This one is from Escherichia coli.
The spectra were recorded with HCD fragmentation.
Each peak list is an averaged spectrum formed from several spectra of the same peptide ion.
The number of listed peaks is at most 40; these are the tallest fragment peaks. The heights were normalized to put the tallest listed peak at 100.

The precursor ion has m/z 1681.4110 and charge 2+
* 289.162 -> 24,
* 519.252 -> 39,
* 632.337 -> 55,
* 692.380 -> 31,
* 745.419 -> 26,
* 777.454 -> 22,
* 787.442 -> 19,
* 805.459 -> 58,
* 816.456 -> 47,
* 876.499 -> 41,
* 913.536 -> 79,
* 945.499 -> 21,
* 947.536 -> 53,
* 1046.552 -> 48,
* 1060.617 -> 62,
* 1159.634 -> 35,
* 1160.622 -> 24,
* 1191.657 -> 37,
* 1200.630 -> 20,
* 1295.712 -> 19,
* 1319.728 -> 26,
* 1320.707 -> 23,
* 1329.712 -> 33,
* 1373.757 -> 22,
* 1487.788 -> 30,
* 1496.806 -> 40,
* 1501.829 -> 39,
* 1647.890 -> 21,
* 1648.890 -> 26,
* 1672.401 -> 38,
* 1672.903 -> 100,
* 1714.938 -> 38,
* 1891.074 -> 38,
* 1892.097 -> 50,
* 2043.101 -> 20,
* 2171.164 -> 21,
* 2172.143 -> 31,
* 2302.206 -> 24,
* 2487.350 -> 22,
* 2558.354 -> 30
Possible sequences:
1. VGTLPSHLAALMQTNINVQTLLTEAILTENR (0.98)
Chemical formula: C146H249N41O47S
Explained intensity: 75%
From protein: Alpha-galactosidase (melA, P06720)
Protein positions: 378-408
Protein's organism: Escherichia coli
Interpreted peaks:
289.16  y2
519.25  y4
632.34  y5
745.42  y6
816.46  y7
945.50  y8
1046.55  y9
1159.63  y10
1373.76  y12
1501.83  y13
1714.94  y15
2043.10  y18
2171.16  y19
2302.21  y20
692.38  b7
805.46  b8
876.50  b9
947.54  b10
1060.62  b11
1191.66  b12
1319.73  b13
1647.89  b16
1487.79  y27-NH3(2+)
787.44  b8-H2O
777.45  a8
1672.40  prec-H2O(2+)
1672.90  prec-NH3(2+)
1160.62  y10 isotope
1648.89  b16 isotope
2172.14  y19 isotope